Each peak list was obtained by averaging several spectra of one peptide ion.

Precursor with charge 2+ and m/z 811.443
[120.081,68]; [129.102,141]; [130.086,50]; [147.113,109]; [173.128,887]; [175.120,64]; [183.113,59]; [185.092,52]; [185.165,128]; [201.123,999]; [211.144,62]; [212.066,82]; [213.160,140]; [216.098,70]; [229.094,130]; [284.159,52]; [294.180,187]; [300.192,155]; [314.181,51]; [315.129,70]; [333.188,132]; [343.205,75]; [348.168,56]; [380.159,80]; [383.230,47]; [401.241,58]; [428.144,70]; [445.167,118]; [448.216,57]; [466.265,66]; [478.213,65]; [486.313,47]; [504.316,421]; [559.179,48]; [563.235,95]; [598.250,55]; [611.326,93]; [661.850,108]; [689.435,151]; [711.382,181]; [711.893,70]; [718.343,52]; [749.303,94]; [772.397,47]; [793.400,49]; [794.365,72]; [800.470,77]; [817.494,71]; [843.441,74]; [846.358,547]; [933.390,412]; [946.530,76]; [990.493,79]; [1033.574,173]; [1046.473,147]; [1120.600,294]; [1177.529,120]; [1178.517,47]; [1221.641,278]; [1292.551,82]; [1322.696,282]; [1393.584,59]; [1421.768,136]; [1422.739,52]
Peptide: TVVTTSSEQGKPLFK [very strong]
Mods: none; Chemical formula: C72H120N18O24; Calculated mass: 1620.8723 Da; Share of listed intensity explained: 61%; Source protein: Uncharacterized tRNA/rRNA methyltransferase YfiF (yfiF, P0AGJ5); Protein positions: 271-285; Organism: Escherichia coli; Stretches of unproven order: T1-V2, P12-L13
Matched peaks: 147.113: y1, 294.180: y2, 504.316: y4, 689.435: y6, 817.494: y7, 946.530: y8, 1033.574: y9, 1120.600: y10, 1221.641: y11, 611.326: y11 2+, 1322.696: y12, 661.850: y12 2+, 1421.768: y13, 711.382: y13 2+, 201.123: b2, 300.192: b3, 401.241: b4, 990.493: b10, 129.102: y1-H2O, 130.086: y1-NH3, 486.313: y4-H2O, 800.470: y7-NH3, 183.113: b2-H2O, 383.230: b4-H2O, 173.128: a2, 211.144: PL internal, 314.181: QGK internal, 315.129: EQG internal, 120.081: imm. F, 711.893: y13 2+ M+1

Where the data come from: Organism of origin: Escherichia coli. The technique used to fragment the peptides was HCD.